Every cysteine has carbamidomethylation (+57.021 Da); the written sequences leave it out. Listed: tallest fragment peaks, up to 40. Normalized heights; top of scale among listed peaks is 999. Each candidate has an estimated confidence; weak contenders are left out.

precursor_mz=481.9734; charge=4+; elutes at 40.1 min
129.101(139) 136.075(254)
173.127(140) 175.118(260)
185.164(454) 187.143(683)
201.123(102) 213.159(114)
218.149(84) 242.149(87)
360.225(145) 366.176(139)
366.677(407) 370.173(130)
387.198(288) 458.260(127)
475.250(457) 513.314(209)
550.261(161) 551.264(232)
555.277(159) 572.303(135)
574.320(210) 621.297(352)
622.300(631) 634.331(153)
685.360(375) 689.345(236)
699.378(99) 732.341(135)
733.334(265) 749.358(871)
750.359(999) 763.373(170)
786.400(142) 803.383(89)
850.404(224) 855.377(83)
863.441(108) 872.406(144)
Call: SNGCSYADSPHHVPIQR
Chance of being right: 60%
Precursor neutral mass: 1923.864 Da
Peak assignments:
y1 175.118
y4 513.314
Imm-Y 136.075
Likely also present: KTDLNANDVDAAAK/3 at m/z 482.58, with y2 218.149, y4 360.225, b4 458.260, y5 475.250, b5 572.303, y6 574.320, y7 689.345, b8 872.406

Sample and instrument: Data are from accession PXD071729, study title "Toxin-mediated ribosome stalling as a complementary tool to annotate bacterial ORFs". Material from Mycobacterium tuberculosis H37Rv was analysed. Enzyme used for proteolysis: trypsin. MS/MS acquired on Orbitrap Eclipse.